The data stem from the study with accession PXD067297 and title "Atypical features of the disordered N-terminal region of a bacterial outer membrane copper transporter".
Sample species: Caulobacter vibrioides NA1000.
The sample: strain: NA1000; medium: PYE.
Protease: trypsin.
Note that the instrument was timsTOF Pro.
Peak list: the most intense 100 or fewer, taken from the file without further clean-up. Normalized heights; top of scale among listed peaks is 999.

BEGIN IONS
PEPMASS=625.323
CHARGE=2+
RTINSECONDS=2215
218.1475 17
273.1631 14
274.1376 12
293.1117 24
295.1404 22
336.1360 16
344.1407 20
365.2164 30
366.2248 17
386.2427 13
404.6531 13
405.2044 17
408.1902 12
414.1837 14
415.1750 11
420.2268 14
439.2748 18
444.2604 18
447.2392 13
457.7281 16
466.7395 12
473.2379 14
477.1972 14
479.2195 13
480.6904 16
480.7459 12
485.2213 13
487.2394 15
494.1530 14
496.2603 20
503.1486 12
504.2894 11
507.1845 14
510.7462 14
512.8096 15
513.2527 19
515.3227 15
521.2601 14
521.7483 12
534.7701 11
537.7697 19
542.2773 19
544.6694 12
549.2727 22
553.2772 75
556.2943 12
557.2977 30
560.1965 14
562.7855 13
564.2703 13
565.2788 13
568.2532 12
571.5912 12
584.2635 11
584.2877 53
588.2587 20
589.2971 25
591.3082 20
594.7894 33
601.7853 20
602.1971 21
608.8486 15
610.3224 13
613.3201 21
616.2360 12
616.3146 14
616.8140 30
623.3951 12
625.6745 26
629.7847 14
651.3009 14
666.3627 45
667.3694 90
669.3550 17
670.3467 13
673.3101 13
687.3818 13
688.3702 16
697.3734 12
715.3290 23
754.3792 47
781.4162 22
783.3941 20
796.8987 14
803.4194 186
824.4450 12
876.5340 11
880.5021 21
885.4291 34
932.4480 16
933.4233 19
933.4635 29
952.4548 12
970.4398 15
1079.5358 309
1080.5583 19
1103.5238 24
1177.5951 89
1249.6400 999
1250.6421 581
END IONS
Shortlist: {"AVFEHLGMFAK": "confident"}
Modifications: none | Molecular formula: C59H88N14O14S | Calculated monoisotopic mass: 1248.6325 Da | Share of listed intensity explained: 64% | Protein match: TetR-family transcriptional regulator (CCNA_02287, A0A0H3CA16) | Precursor neutral mass: 1248.631 Da | Order taken from the database: A1-V2
Peak assignments: 218.1475: y_2, 336.1360: int(GMF), 365.2164: y_3, 457.7281: y_8-H2O^2, 466.7395: y_8^2, 496.2603: y_4, 553.2772: y_5, 584.2877: b_5, 616.3146: precursor-H2O^2, 616.8140: precursor-NH3^2, 666.3627: y_6, 697.3734: b_6, 754.3792: b_7, 803.4194: y_7, 885.4291: b_8, 932.4480: y_8, 1079.5358: y_9, 1103.5238: b_10, 1249.6400: precursor, 1250.6421: precursor isotope